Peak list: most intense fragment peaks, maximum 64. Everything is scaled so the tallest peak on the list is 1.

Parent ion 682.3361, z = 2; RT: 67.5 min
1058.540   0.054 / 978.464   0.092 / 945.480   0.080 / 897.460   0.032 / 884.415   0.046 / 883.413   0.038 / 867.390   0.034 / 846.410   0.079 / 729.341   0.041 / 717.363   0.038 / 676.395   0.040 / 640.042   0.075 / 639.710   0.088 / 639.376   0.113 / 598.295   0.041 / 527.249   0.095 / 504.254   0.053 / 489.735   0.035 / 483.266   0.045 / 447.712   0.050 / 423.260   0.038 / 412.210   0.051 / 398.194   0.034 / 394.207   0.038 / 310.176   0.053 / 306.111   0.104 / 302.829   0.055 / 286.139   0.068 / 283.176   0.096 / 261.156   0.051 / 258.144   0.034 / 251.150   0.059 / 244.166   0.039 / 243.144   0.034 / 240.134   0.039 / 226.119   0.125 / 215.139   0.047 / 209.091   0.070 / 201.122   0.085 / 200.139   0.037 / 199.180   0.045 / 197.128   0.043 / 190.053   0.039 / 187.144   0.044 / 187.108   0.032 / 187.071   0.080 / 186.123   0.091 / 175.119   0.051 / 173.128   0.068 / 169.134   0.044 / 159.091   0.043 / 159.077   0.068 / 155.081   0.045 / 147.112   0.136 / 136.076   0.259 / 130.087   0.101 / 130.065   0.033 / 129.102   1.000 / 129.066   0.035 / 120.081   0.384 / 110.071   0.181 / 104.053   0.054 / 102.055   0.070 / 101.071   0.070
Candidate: TGM(+15.99)LVEYMLYK (confident)
Molecular formula: C62H98N12O18S2
Calculated monoisotopic mass: 1362.6563 Da
Precursor error: +1.0 ppm
Intensity explained: 39%
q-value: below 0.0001
Source protein: MCG1035416 (mCG_1035416, A0ABJ3HKR0)
Location: 110-120
Explained peaks:
1058.540   0.054 "?" / 978.464   0.092 "?" / 945.480   0.080 "y7" / 897.460   0.032 "?" / 884.415   0.046 "?" / 883.413   0.038 "?" / 867.390   0.034 "?" / 846.410   0.079 "y6" / 729.341   0.041 "?" / 717.363   0.038 "y5" / 676.395   0.040 "?" / 640.042   0.075 "?" / 639.710   0.088 "?" / 639.376   0.113 "?" / 598.295   0.041 "?" / 527.249   0.095 "?" / 504.254   0.053 "?" / 489.735   0.035 "?" / 483.266   0.045 "?" / 447.712   0.050 "?" / 423.260   0.038 "y3" / 412.210   0.051 "?" / 398.194   0.034 "?" / 394.207   0.038 "?" / 310.176   0.053 "y2" / 306.111   0.104 "b3" / 302.829   0.055 "?" / 286.139   0.068 "?" / 283.176   0.096 "?" / 261.156   0.051 "?" / 258.144   0.034 "?" / 251.150   0.059 "?" / 244.166   0.039 "?" / 243.144   0.034 "?" / 240.134   0.039 "?" / 226.119   0.125 "?" / 215.139   0.047 "?" / 209.091   0.070 "?" / 201.122   0.085 "?" / 200.139   0.037 "?" / 199.180   0.045 "?" / 197.128   0.043 "?" / 190.053   0.039 "?" / 187.144   0.044 "?" / 187.108   0.032 "?" / 187.071   0.080 "?" / 186.123   0.091 "?" / 175.119   0.051 "?" / 173.128   0.068 "?" / 169.134   0.044 "?" / 159.091   0.043 "?" / 159.077   0.068 "b2" / 155.081   0.045 "?" / 147.112   0.136 "y1" / 136.076   0.259 "Imm-Y" / 130.087   0.101 "y1-17" / 130.065   0.033 "?" / 129.102   1.000 "y1-18" / 129.066   0.035 "?" / 120.081   0.384 "?" / 110.071   0.181 "?" / 104.053   0.054 "Imm-M" / 102.055   0.070 "Imm-E" / 101.071   0.070 "?"

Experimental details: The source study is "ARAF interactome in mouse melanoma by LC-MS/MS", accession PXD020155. Biological source: Mus musculus. NP40 lysis; anti-ARAF immunoprecipitation with protein-A magnetic beads; on-bead trypsin/LysC digestion; C18 StageTip desalting; nanoLC on a 50 cm C18 column; Q Exactive HF-X, data-dependent top-20 HCD, label-free. Sample details: strain: NRAS-mutated mouse melanoma cells; material: cultured melanoma cells; medium: HAM F-12 with 10% fetal bovine serum; extract: anti-ARAF immunoprecipitation, on-bead tryptic digest. Proteolysis: trypsin. Note that the data were acquired on Q Exactive HF-X with HCD fragmentation.